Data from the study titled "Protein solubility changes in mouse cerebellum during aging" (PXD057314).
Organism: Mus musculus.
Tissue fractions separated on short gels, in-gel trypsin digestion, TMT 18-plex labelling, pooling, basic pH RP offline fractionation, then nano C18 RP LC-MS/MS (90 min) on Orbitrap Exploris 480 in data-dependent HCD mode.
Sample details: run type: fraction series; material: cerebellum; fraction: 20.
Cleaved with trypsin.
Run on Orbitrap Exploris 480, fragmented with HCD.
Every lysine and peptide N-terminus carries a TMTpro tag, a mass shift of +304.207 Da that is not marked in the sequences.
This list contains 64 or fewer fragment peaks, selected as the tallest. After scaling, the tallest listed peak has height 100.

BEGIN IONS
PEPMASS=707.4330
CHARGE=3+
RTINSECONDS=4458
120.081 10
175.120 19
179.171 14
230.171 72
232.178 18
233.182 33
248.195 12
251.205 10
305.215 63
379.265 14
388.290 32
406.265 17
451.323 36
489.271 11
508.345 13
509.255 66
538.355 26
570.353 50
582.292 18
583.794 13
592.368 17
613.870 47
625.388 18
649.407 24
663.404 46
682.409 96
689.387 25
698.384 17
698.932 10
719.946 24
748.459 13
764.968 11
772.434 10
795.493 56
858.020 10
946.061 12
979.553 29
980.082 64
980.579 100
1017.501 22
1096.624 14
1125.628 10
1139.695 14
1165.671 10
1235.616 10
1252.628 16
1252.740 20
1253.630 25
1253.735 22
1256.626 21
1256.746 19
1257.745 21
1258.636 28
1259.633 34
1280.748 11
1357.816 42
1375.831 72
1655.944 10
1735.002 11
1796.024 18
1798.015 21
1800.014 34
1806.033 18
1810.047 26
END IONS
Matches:
1. TSVKDSVIGSSK, 0.99
Molecular formula: C74[13C]21H165N17[15N]6O29
Calculated monoisotopic mass: 2119.2670 Da
Intensity explained: 32%
Bond coverage: 10 of 11
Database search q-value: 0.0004
Organism: Mus musculus
Precursor neutral mass: 2119.277 Da
Order taken from the database: S2-V3
Ions assigned: 451.32 is y1+ | 538.36 is y2+ | 625.39 is y3+ | 682.41 is y4+ | 795.49 is y5+ | 1096.62 is y8+ | 764.97 is y9++ | 858.02 is y11++ | 406.27 is b1+ | 592.37 is b3+ | 1139.70 is b5+ | 570.35 is b5++ | 613.87 is b6++ | 663.40 is b7++ | 719.95 is b8++ | 748.46 is b9++ | 305.22 is tag ion